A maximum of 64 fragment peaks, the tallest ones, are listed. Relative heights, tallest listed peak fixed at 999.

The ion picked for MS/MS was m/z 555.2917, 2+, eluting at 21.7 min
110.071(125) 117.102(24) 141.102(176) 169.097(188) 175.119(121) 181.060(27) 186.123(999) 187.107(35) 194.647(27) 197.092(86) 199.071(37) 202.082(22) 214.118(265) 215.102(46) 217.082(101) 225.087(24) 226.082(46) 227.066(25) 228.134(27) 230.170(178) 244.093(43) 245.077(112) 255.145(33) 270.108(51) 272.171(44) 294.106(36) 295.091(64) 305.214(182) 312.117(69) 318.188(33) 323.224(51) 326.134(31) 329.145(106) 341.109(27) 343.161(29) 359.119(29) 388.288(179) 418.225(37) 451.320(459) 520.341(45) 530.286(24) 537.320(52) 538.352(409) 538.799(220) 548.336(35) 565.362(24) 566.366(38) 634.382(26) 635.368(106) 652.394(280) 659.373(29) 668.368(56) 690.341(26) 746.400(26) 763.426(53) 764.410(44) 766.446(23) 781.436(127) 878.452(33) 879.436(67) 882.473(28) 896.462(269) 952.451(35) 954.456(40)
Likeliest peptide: NVDENSK[TMTpro]
Reliability: very high
Runners-up: none found
Elemental formula: C39[13C]7H77N11[15N]2O18
Theoretical neutral mass: 1108.5685 Da
Precursor error: +0.3 ppm
Intensity explained: 65%
Organism: Mus musculus
Residues the ladder does not order: N1-V2
Peak labels:
110.071(125)(unknown) 117.102(24)(unknown) 141.102(176)(unknown) 169.097(188)(unknown) 175.119(121)(unknown) 181.060(27)(unknown) 186.123(999)(a2) 187.107(35)(internal-VD-28) 194.647(27)(unknown) 197.092(86)(b2-17) 199.071(37)(unknown) 202.082(22)(internal-NS) 214.118(265)(b2) 215.102(46)(internal-VD) 217.082(101)(internal-DE-28) 225.087(24)(unknown) 226.082(46)(internal-EN-18) 227.066(25)(internal-DE-18) 228.134(27)(unknown) 230.170(178)(unknown) 244.093(43)(internal-EN) 245.077(112)(internal-DE) 255.145(33)(unknown) 270.108(51)(unknown) 272.171(44)(unknown) 294.106(36)(unknown) 295.091(64)(unknown) 305.214(182)(intact tag) 312.117(69)(b3-17) 318.188(33)(unknown) 323.224(51)(unknown) 326.134(31)(unknown) 329.145(106)(b3) 341.109(27)(internal-DEN-18) 343.161(29)(unknown) 359.119(29)(internal-DEN) 388.288(179)(unknown) 418.225(37)(unknown) 451.320(459)(y1) 520.341(45)(y2-18) 530.286(24)(unknown) 537.320(52)(unknown) 538.352(409)(y2) 538.799(220)(unknown) 548.336(35)(unknown) 565.362(24)(unknown) 566.366(38)(unknown) 634.382(26)(y3-18) 635.368(106)(y3-17) 652.394(280)(y3) 659.373(29)(unknown) 668.368(56)(unknown) 690.341(26)(unknown) 746.400(26)(unknown) 763.426(53)(y4-18) 764.410(44)(y4-17) 766.446(23)(unknown) 781.436(127)(y4) 878.452(33)(y5-18) 879.436(67)(y5-17) 882.473(28)(unknown) 896.462(269)(y5) 952.451(35)(unknown) 954.456(40)(unknown)

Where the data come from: The sample comes from Mus musculus. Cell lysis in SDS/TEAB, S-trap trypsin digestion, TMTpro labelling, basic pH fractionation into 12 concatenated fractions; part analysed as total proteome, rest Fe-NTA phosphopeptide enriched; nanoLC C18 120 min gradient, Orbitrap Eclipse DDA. Sample details: material: chondrocytes; extract: total protein (unenriched); fraction: 05. Digest: trypsin.